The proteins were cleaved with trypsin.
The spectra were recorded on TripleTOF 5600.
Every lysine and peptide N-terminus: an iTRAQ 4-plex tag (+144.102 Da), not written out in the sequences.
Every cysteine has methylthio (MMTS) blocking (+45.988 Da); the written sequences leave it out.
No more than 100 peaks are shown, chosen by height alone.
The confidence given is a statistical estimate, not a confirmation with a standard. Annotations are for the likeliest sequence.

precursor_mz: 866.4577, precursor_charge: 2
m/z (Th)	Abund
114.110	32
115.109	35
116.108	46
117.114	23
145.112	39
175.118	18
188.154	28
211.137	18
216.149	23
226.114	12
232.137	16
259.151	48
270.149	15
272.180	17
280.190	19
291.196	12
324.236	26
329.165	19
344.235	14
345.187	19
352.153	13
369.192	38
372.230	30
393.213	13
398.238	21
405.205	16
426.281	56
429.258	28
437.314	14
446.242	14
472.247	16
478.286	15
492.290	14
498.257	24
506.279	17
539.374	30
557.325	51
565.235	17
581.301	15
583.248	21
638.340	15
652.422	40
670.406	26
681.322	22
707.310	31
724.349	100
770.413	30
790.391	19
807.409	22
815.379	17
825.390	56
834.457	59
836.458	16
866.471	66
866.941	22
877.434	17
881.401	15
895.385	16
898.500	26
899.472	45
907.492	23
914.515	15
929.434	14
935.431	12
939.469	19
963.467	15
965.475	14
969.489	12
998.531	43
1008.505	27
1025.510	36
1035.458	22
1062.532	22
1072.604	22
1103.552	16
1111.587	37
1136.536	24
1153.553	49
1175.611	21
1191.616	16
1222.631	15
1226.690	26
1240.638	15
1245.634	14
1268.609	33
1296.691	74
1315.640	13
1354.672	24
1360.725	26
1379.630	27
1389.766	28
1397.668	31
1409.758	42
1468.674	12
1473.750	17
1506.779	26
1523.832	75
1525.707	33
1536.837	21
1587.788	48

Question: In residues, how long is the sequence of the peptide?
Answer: The peptide is 14 residues long.

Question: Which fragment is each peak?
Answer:
  175.118 y1
  963.467 y8
  1062.532 y9
  1175.611 y10
  1473.750 y13
  259.151 b1
  372.230 b2
  429.258 b3
  557.325 b4
  670.406 b5
  898.500 b7
  1226.690 b10
  770.413 y7-CH4SO
  998.531 y9-CH4SO
  1296.691 b11-NH3
  344.235 a2
  114.110 reporter ion
  115.109 reporter ion
  116.108 reporter ion
  117.114 reporter ion

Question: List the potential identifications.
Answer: NIGQLVESLQSM[+15.9949]PR - 99%

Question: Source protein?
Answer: Cytochrome-c3 hydrogenase (DN052_04135, A0A2W1K5N5), residues 96 to 109.

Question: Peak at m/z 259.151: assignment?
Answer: At m/z 259.151 the ion is b1, which denotes the first residue (N), charge 1+.

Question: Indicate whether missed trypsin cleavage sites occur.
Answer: None present.

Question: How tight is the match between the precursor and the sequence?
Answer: With a calculated m/z of 866.4626, the error comes to -5.7 ppm.